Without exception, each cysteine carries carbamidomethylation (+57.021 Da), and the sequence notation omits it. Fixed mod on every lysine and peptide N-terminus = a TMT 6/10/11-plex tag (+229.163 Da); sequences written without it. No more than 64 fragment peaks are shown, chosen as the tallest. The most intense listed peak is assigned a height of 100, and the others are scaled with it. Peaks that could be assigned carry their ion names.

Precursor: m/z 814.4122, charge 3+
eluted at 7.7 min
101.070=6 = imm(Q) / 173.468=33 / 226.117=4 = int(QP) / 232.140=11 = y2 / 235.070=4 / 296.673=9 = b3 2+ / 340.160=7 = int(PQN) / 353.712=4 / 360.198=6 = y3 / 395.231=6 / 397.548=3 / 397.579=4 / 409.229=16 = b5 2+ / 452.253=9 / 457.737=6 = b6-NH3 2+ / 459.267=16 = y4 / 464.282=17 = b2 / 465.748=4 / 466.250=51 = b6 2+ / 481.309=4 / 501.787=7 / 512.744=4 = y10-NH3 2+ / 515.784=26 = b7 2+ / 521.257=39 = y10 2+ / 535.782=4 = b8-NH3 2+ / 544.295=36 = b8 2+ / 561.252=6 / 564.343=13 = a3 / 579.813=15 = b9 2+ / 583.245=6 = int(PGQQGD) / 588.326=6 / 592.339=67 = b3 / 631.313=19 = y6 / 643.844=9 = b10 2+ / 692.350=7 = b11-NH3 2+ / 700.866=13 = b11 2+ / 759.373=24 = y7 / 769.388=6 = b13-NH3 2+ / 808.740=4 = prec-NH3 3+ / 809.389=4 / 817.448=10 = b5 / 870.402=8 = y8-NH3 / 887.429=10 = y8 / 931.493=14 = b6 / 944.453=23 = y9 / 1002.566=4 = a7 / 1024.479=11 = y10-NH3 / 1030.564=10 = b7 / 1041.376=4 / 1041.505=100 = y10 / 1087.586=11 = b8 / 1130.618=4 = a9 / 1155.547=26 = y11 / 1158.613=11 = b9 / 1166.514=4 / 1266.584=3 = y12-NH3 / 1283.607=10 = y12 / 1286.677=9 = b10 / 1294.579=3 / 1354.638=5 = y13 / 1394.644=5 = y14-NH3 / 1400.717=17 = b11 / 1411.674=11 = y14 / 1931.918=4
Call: PHQPQNVGAQNPGQQGDVQGR
Est. probability: 99%
Intensity explained: 87%
Backbone bonds with an ion: 16 of 20
Protein's organism: Chaetomium thermophilum
Measured neutral mass: 2440.215 Da
Specificity: one end was not made by the enzyme

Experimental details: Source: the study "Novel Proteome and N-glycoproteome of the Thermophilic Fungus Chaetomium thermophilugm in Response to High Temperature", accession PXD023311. The sample was prepared from Thermochaetoides thermophila. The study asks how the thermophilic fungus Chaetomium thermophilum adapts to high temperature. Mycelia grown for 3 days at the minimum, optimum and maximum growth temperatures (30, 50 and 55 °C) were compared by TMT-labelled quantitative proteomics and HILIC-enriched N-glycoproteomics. Sample details: strain: CGMCC 3.17990; material: mycelium; medium: CCM medium; time: 3 days growth; temperature: 30, 50 and 55 °C mixed in one TMT set; fraction: 13. Digest: trypsin. These are HCD spectra acquired on Q Exactive Plus.